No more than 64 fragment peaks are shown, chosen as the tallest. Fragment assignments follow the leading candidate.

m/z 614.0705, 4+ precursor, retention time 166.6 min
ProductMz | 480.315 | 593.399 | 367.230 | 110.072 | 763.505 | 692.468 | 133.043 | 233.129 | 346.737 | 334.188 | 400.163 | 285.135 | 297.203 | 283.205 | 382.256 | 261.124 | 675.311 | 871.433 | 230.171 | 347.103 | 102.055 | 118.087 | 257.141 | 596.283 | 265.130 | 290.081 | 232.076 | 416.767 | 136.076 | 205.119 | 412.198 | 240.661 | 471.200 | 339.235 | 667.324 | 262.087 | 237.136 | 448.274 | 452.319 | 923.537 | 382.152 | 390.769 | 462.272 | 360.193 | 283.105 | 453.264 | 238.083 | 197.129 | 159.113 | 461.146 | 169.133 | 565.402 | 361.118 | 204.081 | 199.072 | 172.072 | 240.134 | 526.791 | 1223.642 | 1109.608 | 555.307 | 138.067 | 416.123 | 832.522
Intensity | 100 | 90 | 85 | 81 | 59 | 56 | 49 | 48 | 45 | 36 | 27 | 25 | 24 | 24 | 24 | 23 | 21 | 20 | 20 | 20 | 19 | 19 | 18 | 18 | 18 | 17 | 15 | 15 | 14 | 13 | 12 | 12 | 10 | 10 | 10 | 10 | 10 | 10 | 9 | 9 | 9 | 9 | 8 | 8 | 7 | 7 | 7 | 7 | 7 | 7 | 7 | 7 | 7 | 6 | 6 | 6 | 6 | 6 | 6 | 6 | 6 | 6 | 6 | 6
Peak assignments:
y1 118.087
y2 205.119
y6 675.311
y8 871.433
b1 367.230
b2 480.315
b2++ 240.661
b3 593.399
b3++ 297.203
b4 692.468
b4++ 346.737
b5 763.505
b5++ 382.256
b6 923.537
b6++ 462.272
b7++ 526.791
b8 1109.608
b8++ 555.307
b9 1223.642
b6-H2O++ 453.264
a1 339.235
a2 452.319
a3 565.402
int VP-CO 169.133
int GN 172.072
int VP 197.129
int AC(cam)-CO 204.081
int AC(cam) 232.076
int PY-CO 233.129
int VH 237.136
int HF-CO 257.141
int PY 261.124
int C(cam)E-CO 262.087
int HF 285.135
int C(cam)E 290.081
int PVH 334.188
int C(cam)EG 347.103
int PYV 360.193
int AC(cam)E 361.118
int HFD 400.163
int C(cam)EGN 461.146
int HFDA 471.200
int PVHFD 596.283
int PVHFDA 667.324
immonium E 102.055
immonium H 110.072
immonium C(cam) 133.043
immonium Y 136.076
intact tag 230.171
Peptide: (tmt)-HIIVAC(cam)EGNPYVPVHFDASV
ID confidence: very strong
Chemical formula: C109[13C]4H170N27[15N]O31S | Calculated mass: 2452.2412 Da | Precursor mass error: +4.8 ppm | Matched intensity: 89% | Bond coverage: 13 of 19 | From protein: Ribonuclease pancreatic (RNASE1, P61823) | Protein positions: 131-150 | Protein's organism: Bos taurus | Residues the ladder does not order: P10-V12, P13-V14, H15-A18

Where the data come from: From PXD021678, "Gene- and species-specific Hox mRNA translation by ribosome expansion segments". Material from Mus musculus was analysed. Sample details: strain: C3H/10T1/2; material: cell lysate; extract: 4xS1m aptamer RNA pulldown, RNase A eluate. Digested with trypsin. For these measurements the instrument was LTQ Orbitrap Elite and fragmentation was done by HCD.